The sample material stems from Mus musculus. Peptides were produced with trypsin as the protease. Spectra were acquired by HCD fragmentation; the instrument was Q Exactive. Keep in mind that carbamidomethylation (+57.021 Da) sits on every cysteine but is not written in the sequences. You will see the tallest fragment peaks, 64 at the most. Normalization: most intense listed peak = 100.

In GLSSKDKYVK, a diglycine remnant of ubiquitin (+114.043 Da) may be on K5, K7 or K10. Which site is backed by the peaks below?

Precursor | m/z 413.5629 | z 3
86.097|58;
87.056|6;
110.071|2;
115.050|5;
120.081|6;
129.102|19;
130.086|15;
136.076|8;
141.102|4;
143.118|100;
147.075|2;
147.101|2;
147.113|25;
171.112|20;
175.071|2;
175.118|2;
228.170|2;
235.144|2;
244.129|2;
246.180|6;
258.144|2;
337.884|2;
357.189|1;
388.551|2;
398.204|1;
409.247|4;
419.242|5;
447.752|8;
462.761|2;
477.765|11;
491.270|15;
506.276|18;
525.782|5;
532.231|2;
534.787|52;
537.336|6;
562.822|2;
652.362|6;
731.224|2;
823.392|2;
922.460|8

K5 bears the modification, and the peptide is GLSSK(gg)DKYVK. The ions y4 at 537.336 and y5 at 652.362 fit K5 and not K7. Ion evidence (y1 at 147.113, y2 at 246.180 and y5 at 652.362) fits K5, not K10.

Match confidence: firm, 99%
Peaks accounted for: y1 = 147.113, y2 = 246.180, y3 = 409.247, y4 = 537.336, y5 = 652.362, y6^2 = 447.752, y7^2 = 491.270, y8^2 = 534.787, b2 = 171.112, b3 = 258.144, y1-H2O = 129.102, y1-NH3 = 130.086, y2-H2O = 228.170, y8-H2O^2 = 525.782, a2 = 143.118, int. SS-CO = 147.075, int. SS = 175.071, int. DK = 244.129, int. SSK(gg)D = 532.231, immonium L/I = 86.097, immonium Y = 136.076